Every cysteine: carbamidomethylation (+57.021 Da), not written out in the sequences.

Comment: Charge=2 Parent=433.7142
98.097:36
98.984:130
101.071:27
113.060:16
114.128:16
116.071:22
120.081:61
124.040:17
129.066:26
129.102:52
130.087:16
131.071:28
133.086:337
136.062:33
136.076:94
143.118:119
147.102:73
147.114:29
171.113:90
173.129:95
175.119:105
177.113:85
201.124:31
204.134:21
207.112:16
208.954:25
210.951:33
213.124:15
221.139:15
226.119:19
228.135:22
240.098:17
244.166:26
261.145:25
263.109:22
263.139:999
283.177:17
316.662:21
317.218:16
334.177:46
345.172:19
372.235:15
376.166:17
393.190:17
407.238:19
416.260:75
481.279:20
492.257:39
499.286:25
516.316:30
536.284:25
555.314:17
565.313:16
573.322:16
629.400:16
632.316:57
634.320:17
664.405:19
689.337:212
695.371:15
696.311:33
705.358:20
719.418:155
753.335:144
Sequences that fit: {"LGGM(ox)VW(diox)R": 0.40, "something unlisted": 0.60}
Peak assignments: 143.12: a2, 171.11: b2, 175.12: y1, 228.14: b3, 393.19: y2, 492.26: y3, 632.32: y5-64, 689.34: y6-64, 696.31: y5, 753.34: y6

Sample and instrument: Organism: Escherichia coli. Sample conditions: strain: ATCC 700721; material: cells; treatment: iron replete (10 µM FeSO4); medium: M9 minimal medium; extract: phosphopeptide enrichment (TiO2). Digested with trypsin. Recorded with HCD fragmentation (instrument: Orbitrap Exploris 240).